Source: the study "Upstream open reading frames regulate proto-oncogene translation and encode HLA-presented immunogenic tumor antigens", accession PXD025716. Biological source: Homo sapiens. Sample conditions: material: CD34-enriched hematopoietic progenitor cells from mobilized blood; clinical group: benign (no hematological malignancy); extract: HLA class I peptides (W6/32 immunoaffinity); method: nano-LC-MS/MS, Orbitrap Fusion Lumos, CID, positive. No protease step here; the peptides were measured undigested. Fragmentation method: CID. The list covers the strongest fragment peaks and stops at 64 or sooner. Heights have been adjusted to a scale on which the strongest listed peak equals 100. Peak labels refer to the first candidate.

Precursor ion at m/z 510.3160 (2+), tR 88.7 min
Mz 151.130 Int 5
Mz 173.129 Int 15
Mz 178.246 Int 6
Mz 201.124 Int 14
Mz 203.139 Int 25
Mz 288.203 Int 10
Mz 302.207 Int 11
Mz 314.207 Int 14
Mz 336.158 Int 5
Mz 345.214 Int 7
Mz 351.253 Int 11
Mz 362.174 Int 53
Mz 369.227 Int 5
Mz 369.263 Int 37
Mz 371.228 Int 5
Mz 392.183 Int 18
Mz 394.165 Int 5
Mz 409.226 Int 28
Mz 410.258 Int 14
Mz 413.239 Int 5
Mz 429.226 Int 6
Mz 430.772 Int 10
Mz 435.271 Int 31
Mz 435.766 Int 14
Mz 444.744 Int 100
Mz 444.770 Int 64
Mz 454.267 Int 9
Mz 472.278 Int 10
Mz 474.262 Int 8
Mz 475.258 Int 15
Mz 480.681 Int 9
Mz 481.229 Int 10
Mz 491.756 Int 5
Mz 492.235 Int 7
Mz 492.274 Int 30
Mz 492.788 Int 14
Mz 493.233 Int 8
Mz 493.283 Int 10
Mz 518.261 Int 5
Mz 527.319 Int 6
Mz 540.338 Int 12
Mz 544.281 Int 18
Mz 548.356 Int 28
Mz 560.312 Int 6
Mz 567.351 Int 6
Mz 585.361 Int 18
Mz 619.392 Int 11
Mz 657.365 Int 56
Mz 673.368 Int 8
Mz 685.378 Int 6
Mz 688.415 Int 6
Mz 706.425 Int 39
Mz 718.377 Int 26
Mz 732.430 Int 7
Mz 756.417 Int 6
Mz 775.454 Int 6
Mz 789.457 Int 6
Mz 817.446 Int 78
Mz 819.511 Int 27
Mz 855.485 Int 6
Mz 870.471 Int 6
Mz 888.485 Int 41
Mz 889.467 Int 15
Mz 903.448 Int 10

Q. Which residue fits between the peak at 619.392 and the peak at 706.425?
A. The gap equals 87.033 and corresponds to serine (S), which has a residue mass of 87.032.

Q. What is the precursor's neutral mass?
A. 1018.617 Da, calculated as (m/z − 1.00728) × 2.

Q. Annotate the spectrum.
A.
* 288.20 = y2
* 435.27 = y3
* 548.36 = y4
* 619.39 = y5
* 706.43 = y6
* 819.51 = y7
* 410.26 = y7^2
* 201.12 = b2
* 314.21 = b3
* 472.28 = b5
* 585.36 = b6
* 732.43 = b7
* 444.77 = b8^2
* 688.42 = y6-H2O
* 454.27 = b5-H2O
* 567.35 = b6-H2O
* 435.77 = b8-H2O^2
* 173.13 = a2

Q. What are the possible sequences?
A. SLISALFRL (prob. 0.99)
Probably co-isolated: AELIISEVF (2+, m/z 510.78): y4 481.23, b5 540.34, b7 756.42, b8 855.49